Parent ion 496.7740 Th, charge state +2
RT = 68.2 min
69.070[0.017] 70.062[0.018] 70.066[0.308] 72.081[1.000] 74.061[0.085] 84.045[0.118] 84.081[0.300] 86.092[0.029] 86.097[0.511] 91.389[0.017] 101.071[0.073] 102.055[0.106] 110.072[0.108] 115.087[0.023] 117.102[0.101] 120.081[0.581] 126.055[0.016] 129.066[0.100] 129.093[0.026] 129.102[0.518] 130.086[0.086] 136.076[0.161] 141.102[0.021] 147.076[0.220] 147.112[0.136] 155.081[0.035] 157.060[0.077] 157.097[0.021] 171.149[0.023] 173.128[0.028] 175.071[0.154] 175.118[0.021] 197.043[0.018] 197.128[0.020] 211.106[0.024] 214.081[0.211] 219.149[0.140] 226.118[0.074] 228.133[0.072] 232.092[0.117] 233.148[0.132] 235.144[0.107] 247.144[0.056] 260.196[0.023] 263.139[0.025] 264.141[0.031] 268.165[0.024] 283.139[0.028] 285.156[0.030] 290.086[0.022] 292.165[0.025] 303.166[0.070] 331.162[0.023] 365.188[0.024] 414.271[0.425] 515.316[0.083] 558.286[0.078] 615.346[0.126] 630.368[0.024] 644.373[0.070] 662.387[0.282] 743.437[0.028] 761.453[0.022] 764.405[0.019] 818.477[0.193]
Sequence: SSGVFTPGIK
P(correct): 0.99
Calculated monoisotopic mass: 991.5338 Da; Precursor mass error: -0.4 ppm; Backbone bonds with an ion: 7 of 9; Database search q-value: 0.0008; Specificity: one end was not made by the enzyme; Order not fixed by the main ion series: P7-G8
What each peak is: P immonium 70.066; V immonium 72.081; T immonium 74.061; K-17 immonium 84.081; L/I immonium 86.097; F immonium 120.081; y1-18 129.102; y1-17 130.086; a2 147.076; y1 147.112; internal-PG 155.081; b2-18 157.060; internal-GV 157.097; b2 175.071; b3-18 214.081; internal-VF-28 219.149; b3 232.092; internal-VF 247.144; y2 260.196; internal-PGI 268.165; a4 303.166; b4 331.162; y4 414.271; y5 515.316; y6-18 644.373; y6 662.387; y7-18 743.437; y7 761.453; y8 818.477

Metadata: Proteins were proteolysed with trypsin. Acquisition instrument: Q Exactive Plus.